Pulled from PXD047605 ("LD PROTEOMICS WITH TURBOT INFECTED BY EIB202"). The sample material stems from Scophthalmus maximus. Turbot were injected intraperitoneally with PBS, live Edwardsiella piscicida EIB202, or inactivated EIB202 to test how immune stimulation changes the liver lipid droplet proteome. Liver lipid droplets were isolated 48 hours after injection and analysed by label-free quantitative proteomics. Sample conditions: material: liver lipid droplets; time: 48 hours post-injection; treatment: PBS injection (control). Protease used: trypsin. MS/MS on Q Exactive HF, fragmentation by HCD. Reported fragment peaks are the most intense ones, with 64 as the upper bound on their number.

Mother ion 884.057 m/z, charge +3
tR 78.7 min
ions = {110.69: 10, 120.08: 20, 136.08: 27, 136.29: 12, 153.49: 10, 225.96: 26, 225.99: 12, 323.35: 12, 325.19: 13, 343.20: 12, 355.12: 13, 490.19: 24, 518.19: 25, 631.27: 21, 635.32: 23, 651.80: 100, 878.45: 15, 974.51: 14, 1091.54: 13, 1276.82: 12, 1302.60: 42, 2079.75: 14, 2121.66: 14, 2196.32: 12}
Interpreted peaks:
- 120.08: imm F
- 136.08: imm Y
- 325.19: PLN internal
- 355.12: b4
- 490.19: a5
- 518.19: b5
- 631.27: b6
- 635.32: y5
- 651.80: y11(2+)
- 1302.60: y11
Proposed sequence: [Gln->pyro-Glu]-QGEGYIMDFPLNPPTQEDPSEFR
Confidence in the match: 60%
Lower-ranked matches: -
Observed mass: 2649.149 Da